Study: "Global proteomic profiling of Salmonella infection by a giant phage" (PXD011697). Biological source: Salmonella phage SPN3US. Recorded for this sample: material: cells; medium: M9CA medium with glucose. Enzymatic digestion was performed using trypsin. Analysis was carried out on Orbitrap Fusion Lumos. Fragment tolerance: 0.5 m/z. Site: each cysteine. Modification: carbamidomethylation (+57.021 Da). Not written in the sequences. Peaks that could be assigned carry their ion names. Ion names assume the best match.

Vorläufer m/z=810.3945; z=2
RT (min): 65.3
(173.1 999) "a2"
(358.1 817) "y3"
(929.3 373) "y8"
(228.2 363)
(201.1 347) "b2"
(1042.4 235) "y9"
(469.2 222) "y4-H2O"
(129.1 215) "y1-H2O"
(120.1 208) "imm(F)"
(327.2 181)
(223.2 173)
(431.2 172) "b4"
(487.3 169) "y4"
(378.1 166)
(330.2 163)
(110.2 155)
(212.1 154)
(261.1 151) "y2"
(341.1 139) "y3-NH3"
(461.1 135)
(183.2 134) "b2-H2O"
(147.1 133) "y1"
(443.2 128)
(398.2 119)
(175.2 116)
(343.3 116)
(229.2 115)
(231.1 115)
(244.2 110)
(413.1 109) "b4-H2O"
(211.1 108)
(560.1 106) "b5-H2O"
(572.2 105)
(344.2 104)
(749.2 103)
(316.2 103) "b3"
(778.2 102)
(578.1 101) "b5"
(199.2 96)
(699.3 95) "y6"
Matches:
1) TVDDFIN[Deamidated]DVIEPNK | probable
Modifications: deamidation on N7 | Theoretical neutral mass: 1618.7726 Da | Precursor mass error: +1.1 ppm